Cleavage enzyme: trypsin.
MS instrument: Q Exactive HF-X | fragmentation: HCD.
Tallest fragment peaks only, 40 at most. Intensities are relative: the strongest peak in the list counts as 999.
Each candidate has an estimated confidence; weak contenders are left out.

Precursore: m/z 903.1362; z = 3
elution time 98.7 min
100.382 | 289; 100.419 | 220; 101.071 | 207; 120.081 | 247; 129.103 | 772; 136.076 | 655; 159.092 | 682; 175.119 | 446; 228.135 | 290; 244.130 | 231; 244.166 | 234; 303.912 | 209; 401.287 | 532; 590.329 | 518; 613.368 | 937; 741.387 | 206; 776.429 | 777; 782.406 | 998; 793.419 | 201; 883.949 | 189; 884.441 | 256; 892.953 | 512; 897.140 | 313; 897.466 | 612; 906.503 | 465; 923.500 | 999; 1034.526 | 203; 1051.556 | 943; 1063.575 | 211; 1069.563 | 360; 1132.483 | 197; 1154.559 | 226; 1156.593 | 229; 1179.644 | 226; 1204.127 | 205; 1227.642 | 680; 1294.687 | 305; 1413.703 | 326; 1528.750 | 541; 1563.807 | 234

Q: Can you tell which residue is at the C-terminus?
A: Arginine [R].

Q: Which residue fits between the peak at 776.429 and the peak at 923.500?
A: Gap: 147.071 | Match: phenylalanine (F) | Residue mass: 147.068

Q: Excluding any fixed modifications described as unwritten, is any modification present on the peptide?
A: The answer is no.

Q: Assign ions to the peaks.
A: 101.071 = Imm-Q; 120.081 = Imm-F; 136.076 = Imm-Y; 159.092 = Imm-W; 175.119 = y1+; 244.130 = internal DK; 401.287 = y3+; 590.329 = y9++; 613.368 = y5+; 776.429 = y6+; 793.419 = b7+; 883.949 = b15-H2O++; 884.441 = b15-NH3++; 892.953 = b15++; 897.140 = p-H2O+++; 897.466 = p-NH3+++; 906.503 = b8+; 923.500 = y7+; 1034.526 = y8-NH3+; 1051.556 = y8+; 1069.563 = b9+; 1156.593 = b10+; 1179.644 = y9+; 1227.642 = b11+; 1294.687 = y10+; 1413.703 = b12+; 1528.750 = b13+

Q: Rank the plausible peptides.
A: {"RLYATTSLYSAWDKQFYPDLIR": 0.99}